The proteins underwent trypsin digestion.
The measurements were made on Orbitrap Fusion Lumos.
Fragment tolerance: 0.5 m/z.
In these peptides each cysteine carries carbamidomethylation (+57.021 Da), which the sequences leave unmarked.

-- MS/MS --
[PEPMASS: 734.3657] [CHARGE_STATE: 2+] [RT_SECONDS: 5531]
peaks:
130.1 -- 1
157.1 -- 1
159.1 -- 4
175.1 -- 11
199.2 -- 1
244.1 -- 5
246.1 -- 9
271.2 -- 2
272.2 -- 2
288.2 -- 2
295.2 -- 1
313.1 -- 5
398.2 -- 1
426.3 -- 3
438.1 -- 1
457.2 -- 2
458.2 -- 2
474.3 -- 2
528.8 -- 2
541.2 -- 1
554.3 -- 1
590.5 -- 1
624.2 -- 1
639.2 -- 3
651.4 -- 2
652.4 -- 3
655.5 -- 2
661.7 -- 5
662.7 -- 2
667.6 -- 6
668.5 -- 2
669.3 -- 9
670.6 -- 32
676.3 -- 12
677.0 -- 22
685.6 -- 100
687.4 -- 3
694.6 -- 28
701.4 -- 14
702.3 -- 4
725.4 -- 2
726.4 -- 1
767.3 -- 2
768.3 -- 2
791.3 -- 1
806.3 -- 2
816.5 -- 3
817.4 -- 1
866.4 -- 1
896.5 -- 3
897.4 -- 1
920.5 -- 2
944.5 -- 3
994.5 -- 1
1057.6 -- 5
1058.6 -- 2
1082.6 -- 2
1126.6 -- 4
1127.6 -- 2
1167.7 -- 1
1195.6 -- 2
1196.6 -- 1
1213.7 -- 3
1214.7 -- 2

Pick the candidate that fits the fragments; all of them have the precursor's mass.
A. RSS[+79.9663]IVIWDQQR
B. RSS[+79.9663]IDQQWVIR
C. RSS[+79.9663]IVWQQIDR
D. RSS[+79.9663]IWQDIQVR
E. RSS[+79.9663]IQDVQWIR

Answer: E
Series b and y, matched ions: 5 for A, 11 for B, 5 for C, 5 for D and 14 for E.

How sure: 0.90
Could also be: RS[+79.9663]SIQDVQWIR (0.05)
Identified fragments (top candidate):
175.1,y1
288.2,y2
474.3,y3
701.4,y5
816.5,y6
944.5,y7
1057.6,y8
244.1,b2
652.4,b5
767.3,b6
866.4,b7
994.5,b8
1126.6,y9-H3PO4
1213.7,y10-H3PO4
313.1,b3-H3PO4
426.3,b4-H3PO4
554.3,b5-H3PO4
669.3,b6-H3PO4
768.3,b7-H3PO4
896.5,b8-H3PO4
1082.6,b9-H3PO4
1195.6,b10-H3PO4
685.6,precursor-H3PO4++
159.1,immonium W
702.3,y5 13C
817.4,y6 13C
897.4,b8-H3PO4 13C
1058.6,y8 13C
1127.6,y9-H3PO4 13C
1196.6,b10-H3PO4 13C
1214.7,y10-H3PO4 13C